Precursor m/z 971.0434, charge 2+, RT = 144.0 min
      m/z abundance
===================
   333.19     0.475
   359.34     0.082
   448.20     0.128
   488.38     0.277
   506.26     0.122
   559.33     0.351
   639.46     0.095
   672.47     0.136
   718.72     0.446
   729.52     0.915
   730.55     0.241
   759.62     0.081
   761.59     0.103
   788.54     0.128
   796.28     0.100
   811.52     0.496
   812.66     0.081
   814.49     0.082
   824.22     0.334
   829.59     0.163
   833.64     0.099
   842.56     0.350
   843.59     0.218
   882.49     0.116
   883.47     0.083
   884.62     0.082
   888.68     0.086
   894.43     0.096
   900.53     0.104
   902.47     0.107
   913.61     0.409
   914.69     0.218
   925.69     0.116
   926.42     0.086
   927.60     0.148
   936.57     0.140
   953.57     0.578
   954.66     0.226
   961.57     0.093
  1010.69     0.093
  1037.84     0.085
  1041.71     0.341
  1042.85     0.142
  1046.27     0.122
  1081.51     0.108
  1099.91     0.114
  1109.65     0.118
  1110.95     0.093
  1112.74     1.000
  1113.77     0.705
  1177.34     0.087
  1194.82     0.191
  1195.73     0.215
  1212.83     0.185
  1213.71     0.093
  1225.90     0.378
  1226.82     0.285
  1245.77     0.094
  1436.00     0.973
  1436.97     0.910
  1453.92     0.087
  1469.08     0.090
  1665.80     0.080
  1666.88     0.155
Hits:
* FEAGTPLIAQAIGLAEAIR | 99%
Elemental formula: C88H145N23O26
Error: -0.4 ppm
Cleavages seen: 11 of 18
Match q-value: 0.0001
Stretches of unproven order: F1-T5, P6-L7, A17-R19
Marked peaks: y11 (1112.74), y14 (1436.00), y7 (729.52), y14 isotope (1436.97), y11 isotope (1113.77), b8-H2O (811.52), y14^2+ (718.72), y9 (913.61), y12 (1225.90), y5 (559.33), y8 (842.56), y10 (1041.71), y17-H2O^2+ (824.22), y12 isotope (1226.82), y4 (488.38), y7 isotope (730.55), y8 isotope (843.59), y9 isotope (914.69), b12-NH3 (1195.73), b12-H2O (1194.82), b12 (1212.83), b8 (829.59), y10 isotope (1042.85), y6 (672.47), b5 (506.26), b9-H2O (882.49), b9 (900.53), b10-H2O (1010.69), b12 isotope (1213.71), b15 (1453.92), b9-H2O isotope (883.47), y3 (359.34), b8-H2O isotope (812.66)

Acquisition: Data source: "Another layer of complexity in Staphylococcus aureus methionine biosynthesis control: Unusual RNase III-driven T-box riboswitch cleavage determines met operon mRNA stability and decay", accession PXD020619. Sample: Staphylococcus aureus subsp. aureus str. Newman. Proteins were digested with trypsin. Fragmented using CID. Low-resolution MS/MS; allow 0.5 m/z on fragment masses.